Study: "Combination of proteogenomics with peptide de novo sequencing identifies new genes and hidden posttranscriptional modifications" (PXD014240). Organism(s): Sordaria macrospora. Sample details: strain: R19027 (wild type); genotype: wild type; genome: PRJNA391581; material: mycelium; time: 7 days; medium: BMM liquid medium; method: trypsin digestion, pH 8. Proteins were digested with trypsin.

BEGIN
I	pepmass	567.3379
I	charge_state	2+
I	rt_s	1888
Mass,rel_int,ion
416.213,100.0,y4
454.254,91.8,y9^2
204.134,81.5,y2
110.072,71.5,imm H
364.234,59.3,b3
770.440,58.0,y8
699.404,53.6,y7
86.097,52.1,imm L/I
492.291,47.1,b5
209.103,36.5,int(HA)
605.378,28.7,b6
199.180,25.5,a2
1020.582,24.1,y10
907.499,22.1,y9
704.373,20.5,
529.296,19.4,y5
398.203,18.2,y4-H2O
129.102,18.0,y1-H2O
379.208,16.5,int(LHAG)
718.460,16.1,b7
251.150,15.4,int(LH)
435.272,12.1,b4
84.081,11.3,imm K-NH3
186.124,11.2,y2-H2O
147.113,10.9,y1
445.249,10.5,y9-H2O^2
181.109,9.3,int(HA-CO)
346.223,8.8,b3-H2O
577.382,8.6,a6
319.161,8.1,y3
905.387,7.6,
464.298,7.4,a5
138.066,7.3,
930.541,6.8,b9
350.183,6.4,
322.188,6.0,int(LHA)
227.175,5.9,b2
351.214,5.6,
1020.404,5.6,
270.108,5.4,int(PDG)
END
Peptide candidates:
#1 ILHAGILPDGK	secure
PTMs: none | Molecular formula: C52H88N14O14 | Backbone bonds with an ion: 10 of 10 | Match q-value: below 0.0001 | From protein: CENP-V/GFA domain-containing protein (SMACR_01049, A0A8S8ZWY5) | Protein's organism: Sordaria macrospora | Precursor neutral mass: 1132.661 Da